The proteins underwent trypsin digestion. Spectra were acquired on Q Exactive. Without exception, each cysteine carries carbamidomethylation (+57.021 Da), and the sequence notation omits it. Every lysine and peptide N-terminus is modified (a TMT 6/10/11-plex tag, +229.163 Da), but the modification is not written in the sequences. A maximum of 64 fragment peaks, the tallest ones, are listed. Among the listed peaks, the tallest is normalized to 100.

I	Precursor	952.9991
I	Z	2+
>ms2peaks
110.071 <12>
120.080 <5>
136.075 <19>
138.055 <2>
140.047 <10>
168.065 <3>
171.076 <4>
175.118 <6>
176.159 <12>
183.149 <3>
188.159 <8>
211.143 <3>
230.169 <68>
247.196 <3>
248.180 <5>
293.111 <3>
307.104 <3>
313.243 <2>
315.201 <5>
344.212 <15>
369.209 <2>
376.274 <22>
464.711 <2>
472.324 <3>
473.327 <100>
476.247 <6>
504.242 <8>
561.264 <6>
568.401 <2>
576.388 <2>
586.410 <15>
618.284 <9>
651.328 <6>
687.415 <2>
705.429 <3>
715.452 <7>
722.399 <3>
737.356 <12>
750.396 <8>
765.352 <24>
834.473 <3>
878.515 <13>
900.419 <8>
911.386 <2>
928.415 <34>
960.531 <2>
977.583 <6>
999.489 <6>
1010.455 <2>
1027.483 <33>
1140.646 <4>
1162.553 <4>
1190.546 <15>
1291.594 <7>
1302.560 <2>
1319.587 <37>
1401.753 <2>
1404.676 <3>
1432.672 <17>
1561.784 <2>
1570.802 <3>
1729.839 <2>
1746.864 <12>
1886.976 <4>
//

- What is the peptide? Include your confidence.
  NCGGFYVYQ(+0.98)LPK [near certain]

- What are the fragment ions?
  376.274 → y(1)
473.327 → y(2)
586.410 → y(3)
715.452 → y(4)
878.515 → y(5)
977.583 → y(6)
1140.646 → y(7)
1401.753 → y(10)
1561.784 → y(11)
344.212 → b(1)
504.242 → b(2)
561.264 → b(3)
618.284 → b(4)
765.352 → b(5)
928.415 → b(6)
1027.483 → b(7)
1190.546 → b(8)
1319.587 → b(9)
1432.672 → b(10)
568.401 → y(3)-H2O
911.386 → b(6)-NH3
1010.455 → b(7)-NH3
1302.560 → b(9)-NH3
476.247 → a(2)
737.356 → a(5)
900.419 → a(6)
999.489 → a(7)
1162.553 → a(8)
1291.594 → a(9)
1404.676 → a(10)
183.149 → LP-CO internal
211.143 → LP internal
293.111 → YQ(+0.98) internal
120.080 → imm(F)
136.075 → imm(Y)
230.169 → cleaved tag

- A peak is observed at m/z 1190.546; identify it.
  m/z 1190.546 is assigned as b(8), that is, the first 8 residues (NCGGFYVY), charge 1+.

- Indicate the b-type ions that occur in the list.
  b1, b2, b3, b4, b5, b6, b7, b8, b9 and b10.

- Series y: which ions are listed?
  y1, y2, y3, y4, y5, y6, y7, y10 and y11.

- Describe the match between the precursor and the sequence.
  The deviation from the calculated m/z of 953.0027 is -3.8 ppm.